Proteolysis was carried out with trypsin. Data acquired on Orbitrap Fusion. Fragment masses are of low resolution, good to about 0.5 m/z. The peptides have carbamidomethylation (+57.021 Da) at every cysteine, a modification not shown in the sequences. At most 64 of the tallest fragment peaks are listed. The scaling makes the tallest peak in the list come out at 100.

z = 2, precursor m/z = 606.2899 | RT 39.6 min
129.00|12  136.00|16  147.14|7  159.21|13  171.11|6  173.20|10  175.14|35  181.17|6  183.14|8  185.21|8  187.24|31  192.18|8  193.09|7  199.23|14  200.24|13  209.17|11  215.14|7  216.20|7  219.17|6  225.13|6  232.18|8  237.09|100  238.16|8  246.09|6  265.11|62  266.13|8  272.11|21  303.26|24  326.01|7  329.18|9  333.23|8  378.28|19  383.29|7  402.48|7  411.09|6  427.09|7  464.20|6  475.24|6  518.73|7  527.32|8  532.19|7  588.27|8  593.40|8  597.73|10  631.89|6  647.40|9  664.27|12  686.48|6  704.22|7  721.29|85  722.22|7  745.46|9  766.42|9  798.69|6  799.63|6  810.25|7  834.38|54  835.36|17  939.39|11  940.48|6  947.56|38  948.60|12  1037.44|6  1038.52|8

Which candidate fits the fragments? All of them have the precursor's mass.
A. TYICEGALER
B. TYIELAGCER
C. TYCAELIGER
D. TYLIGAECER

D, namely TYLIGAECER. Matches (b and y ions) = 6 for A, 7 for B, 4 for C and 10 for D.

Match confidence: 99%
Marked peaks: Imm-Y (136.00); y1 (175.14); a2 (237.09); b2 (265.11); b3 (378.28); y3 (464.20); y5 (664.27); y6-NH3 (704.22); y6 (721.29); y6 isotope (722.22); y7 (834.38); y7 isotope (835.36); y8 (947.56); y8 isotope (948.60); b9 (1037.44)